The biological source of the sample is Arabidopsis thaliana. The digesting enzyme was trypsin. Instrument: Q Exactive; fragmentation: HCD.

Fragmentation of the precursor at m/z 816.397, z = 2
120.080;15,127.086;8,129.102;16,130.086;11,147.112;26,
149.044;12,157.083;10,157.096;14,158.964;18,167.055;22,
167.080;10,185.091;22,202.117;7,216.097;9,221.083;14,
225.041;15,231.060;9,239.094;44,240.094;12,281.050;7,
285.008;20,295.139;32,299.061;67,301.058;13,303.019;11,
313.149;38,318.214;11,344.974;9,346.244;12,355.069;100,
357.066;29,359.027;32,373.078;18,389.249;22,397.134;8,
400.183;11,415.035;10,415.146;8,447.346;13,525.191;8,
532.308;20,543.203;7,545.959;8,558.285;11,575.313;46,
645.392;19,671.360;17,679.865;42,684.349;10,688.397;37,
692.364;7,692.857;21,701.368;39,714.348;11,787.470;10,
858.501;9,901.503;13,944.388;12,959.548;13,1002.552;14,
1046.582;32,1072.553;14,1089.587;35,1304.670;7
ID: DDPSQSTNVLGEAK[+43.0058]K
Est. probability: 0.90
Formula: C66H110N20O28 | Calculated monoisotopic mass: 1630.7798 Da | Intensity explained: 40% | Organism: Staphylococcus aureus
Ions assigned: 575.313 is y5+, 701.368 is y13++, 313.149 is internal-PSQ, 688.397 is y6+, 1089.587 is y10+, 295.139 is internal-PSQ-H2O, 147.112 is y1+, 389.249 is y3+, 692.857 is y13-NH3++, 671.360 is y6-NH3+, 129.102 is y1-H2O+, 1072.553 is y10-NH3+, 1002.552 is y9+, 901.503 is y8+, 944.388 is b9+, 558.285 is y5-NH3+, 318.214 is y2+, 130.086 is y1-NH3+, 400.183 is internal-PSQS, 787.470 is y7+, 231.060 is b2+, 525.191 is b5-H2O+, 397.134 is b4-H2O+, 415.146 is b4+, 1304.670 is y12+, 692.364 is y13-H2O++, 543.203 is b5+